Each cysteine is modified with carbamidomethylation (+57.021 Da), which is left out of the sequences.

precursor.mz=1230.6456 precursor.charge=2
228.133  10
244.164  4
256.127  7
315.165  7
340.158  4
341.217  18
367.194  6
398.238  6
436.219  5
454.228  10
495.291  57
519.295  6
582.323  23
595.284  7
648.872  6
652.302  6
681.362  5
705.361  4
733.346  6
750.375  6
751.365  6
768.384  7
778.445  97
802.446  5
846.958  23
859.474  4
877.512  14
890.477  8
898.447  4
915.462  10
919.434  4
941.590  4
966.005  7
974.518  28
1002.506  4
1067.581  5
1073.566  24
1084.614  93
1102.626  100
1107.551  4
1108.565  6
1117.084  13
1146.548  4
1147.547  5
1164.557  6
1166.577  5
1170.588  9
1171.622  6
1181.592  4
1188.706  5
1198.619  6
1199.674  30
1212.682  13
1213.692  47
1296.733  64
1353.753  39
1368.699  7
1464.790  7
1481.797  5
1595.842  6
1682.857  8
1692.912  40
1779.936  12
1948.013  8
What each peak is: [(244.164, "y2 +PK"), (341.217, "y3 +P"), (398.238, "y4 +G"), (495.291, "y5 +P"), (582.323, "y6 +S"), (778.445, "y8 +PV"), (877.512, "y9 +V"), (1102.626, "y11 +PQ"), (1199.674, "y12 +P"), (1296.733, "y13 +P"), (648.872, "y13(2+)"), (1353.753, "y14 +G"), (1481.797, "y15 +Q"), (1595.842, "y16 +N"), (1692.912, "y17 +P"), (846.958, "y17(2+)"), (890.477, "y18(2+) +S"), (1948.013, "y20 +PA"), (974.518, "y20(2+)"), (1073.566, "y22(2+) +PT"), (1117.084, "y23(2+) +S"), (228.133, "b2 +NL"), (315.165, "b3 +S"), (681.362, "b7"), (768.384, "b8 +S"), (1107.551, "b11 +PNQ"), (1164.557, "b12 +G"), (1682.857, "b17"), (1779.936, "b18 +P"), (1084.614, "y11-H2O"), (1464.790, "y15-NH3"), (966.005, "y20-NH3(2+)"), (1108.565, "y23-NH3(2+)"), (750.375, "b8-H2O"), (751.365, "b8-NH3"), (1146.548, "b12-H2O"), (1147.547, "b12-NH3"), (256.127, "int PAS"), (340.158, "int PNQ"), (367.194, "int PTPA"), (454.228, "int PTPAS"), (519.295, "int PPPQV"), (595.284, "int PASPNQ")]
Suggested sequence: NLSPTPASPNQGPPPQVPVSPGPPK
Match confidence: 99%
Calculated monoisotopic mass: 2459.2809 Da | Bonds covered: 19 of 24 | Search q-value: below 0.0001 | Protein: Endoplasmic reticulum junction formation protein lunapark (LNPK, Q9C0E8) | Location: 175-199 | Protein's organism: Homo sapiens | Neutral mass: 2459.277 Da | Order taken from the database: N1-L2, P4-T5, P6-A7, P15-Q16, P24-K25

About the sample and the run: Sample organism: Homo sapiens. Conditions of this sample: material: retinal pigment epithelium, organelle-enriched fraction; clinical group: early AMD (Minnesota Grading System stage 2). The peptides come from proteins digested with trypsin. Data were collected on Orbitrap Fusion Lumos.